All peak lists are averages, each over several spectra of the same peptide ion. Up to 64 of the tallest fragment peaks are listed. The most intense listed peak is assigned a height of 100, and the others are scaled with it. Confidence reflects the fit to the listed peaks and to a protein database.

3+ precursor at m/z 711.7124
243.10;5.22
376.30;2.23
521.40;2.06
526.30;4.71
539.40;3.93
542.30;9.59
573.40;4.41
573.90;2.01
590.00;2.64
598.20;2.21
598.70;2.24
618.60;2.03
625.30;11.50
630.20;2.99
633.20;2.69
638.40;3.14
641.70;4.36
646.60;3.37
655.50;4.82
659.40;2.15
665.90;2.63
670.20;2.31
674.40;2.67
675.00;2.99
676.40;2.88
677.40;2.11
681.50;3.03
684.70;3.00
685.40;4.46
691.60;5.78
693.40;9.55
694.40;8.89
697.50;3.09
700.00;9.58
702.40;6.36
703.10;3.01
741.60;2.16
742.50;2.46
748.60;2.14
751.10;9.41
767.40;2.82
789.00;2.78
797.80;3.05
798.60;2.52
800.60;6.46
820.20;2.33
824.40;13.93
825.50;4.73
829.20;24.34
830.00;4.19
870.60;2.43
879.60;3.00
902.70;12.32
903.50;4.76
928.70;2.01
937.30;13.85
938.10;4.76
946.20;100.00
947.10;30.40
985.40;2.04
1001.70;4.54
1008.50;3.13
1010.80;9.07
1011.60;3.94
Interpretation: IESFGVEILHAIGEVYTQK - 0.99
PTMs: none | Chemical formula: C98H153N23O30 | Bonds covered: 13 of 18 | Protein match: Uncharacterized J domain-containing protein C4H3.01 (SPAC4H3.01, Q10209) | Position in protein: 217-235 | Protein's organism: Schizosaccharomyces pombe | Order not shown by the fragments: E7-L9, A11-I12, T17-K19
Peak annotations:
ion	m/z
b2	243.10
y3	376.30
y4	539.40
y10²⁺	573.40
b6	633.20
y5	638.40
y13²⁺	751.10
y6	767.40
y14²⁺	800.60
y7	824.40
y7+i	825.50
y15²⁺	829.20
y16²⁺	902.70
y8 or y17-H2O²⁺	937.30
y17²⁺	946.20
y9	1008.50
y18²⁺	1010.80

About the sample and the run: The sample analysed here came from Schizosaccharomyces pombe. The fragments were produced by CID. Fragment masses are of low resolution, good to about 0.5 m/z.